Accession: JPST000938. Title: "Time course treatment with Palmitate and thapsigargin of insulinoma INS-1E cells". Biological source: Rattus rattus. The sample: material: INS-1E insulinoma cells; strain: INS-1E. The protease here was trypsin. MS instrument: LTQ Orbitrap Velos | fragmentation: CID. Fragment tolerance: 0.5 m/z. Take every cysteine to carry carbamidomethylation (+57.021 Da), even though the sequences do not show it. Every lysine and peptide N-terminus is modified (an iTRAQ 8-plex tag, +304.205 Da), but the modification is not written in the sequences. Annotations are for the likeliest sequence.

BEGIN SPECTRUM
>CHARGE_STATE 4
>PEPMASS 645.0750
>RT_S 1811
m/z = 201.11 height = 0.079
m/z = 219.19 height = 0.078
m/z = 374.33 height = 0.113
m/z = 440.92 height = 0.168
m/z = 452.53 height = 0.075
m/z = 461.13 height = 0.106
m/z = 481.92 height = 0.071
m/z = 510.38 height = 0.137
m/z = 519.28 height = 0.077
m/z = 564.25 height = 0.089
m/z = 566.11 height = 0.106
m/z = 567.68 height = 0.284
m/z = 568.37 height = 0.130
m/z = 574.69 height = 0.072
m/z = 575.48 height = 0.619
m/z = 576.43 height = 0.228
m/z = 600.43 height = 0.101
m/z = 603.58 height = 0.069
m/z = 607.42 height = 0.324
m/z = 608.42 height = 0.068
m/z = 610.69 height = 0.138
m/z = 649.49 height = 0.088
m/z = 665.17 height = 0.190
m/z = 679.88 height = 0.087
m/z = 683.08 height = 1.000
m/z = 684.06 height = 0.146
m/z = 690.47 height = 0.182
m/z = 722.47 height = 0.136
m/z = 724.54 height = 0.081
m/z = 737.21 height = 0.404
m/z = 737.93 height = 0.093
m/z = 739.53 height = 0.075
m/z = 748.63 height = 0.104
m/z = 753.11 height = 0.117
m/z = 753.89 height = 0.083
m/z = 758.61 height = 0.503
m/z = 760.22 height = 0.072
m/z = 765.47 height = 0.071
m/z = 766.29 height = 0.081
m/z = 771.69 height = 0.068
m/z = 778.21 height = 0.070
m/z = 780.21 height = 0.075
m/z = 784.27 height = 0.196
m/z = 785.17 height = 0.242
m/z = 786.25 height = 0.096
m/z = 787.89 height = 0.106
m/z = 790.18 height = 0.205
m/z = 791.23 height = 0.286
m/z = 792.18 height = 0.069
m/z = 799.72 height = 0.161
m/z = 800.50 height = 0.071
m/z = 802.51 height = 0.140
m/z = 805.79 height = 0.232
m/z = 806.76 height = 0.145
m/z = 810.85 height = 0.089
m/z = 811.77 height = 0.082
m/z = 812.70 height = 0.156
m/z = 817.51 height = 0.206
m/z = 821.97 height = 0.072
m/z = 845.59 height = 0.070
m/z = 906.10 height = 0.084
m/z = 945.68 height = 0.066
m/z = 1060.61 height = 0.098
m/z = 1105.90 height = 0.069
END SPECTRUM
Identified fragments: 607.42 = y2 +KR | 440.92 = y4++ +CL | 665.17 = y8++ | 722.47 = y9++ +D | 780.21 = y10++ +D | 649.49 = b4 | 748.63 = b5 +V | 510.38 = b7++ +RD | 567.68 = b8++ +D | 683.08 = b10++ +DD | 785.17 = b12++ +M[+15.9949]G | 564.25 = a3 | 608.42 = y2 13C
Peptide candidates:
#1 SSLGVRDDDDM[+15.9949]GECLKR (prob. 99%)
Formula: C90[13C]14H177N31[15N]2O38S2; Theoretical neutral mass: 2576.2784 Da; Precursor mass error: -2.9 ppm; Share of listed intensity explained: 30%; Observed mass: 2576.271 Da; Stretches of unproven order: S1-G4, R6-D7, M11-G12, C14-L15, K16-R17